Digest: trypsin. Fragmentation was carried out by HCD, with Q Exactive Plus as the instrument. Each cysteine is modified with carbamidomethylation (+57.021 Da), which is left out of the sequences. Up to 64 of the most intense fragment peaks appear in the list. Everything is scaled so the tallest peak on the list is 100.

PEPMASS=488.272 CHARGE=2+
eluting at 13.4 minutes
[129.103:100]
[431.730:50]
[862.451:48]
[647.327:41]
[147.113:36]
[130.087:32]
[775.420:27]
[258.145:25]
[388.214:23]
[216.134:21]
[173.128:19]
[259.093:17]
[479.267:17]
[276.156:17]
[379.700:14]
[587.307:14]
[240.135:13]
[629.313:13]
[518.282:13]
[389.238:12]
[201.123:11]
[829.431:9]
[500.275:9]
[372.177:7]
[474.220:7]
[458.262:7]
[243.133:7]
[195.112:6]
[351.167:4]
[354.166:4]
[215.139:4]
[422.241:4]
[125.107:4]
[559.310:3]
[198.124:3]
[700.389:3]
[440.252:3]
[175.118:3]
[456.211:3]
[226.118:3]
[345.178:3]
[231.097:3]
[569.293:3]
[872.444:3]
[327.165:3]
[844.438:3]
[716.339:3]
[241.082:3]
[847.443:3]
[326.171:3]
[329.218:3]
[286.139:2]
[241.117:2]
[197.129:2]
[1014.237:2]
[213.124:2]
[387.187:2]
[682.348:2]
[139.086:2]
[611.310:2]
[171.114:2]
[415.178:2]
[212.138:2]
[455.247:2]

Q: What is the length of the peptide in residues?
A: The peptide is 8 residues long.

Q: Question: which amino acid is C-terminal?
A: K, that is, lysine.

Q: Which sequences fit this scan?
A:
#1 LSKEEIEK (0.99)

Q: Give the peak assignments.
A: y1-H2O 129.103; y1-NH3 130.087; y1 147.113; a2 173.128; internal-SK-H2O 198.124; b2 201.123; internal-EI-CO 215.139; internal-SK 216.134; internal-EE-CO 231.097; internal-EE-H2O 241.082; internal-EI 243.133; y2-H2O 258.145; internal-EE 259.093; y2 276.156; internal-SKE-H2O 327.165; b3 329.218; internal-SKE 345.178; internal-EEI-H2O 354.166; internal-EEI 372.177; y6-NH3(2+) 379.700; internal-KEE 387.187; y6(2+) 388.214; y3 389.238; y7(2+) 431.730; b4-H2O 440.252; b4 458.262; internal-SKEE 474.220; precursor-H2O(2+) 479.267; y4-H2O 500.275; y4 518.282; a5 559.310; b5-H2O 569.293; b5 587.307; y5-H2O 629.313; y5 647.327; b6 700.389; y6 775.420; b7 829.431; y7-H2O 844.438; y7 862.451

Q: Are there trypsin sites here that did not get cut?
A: Missed cleavages: 1; C-terminal to K3.

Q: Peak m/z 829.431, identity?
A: m/z 829.431 is b7: the first 7 residues (LSKEEIE), charge 1+.

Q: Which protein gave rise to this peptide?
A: Heat shock cognate 70 kDa protein 1 (hspB, P36415), residues 508 to 515.

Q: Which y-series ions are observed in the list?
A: y1, y2, y3, y4, y5, y6 and y7.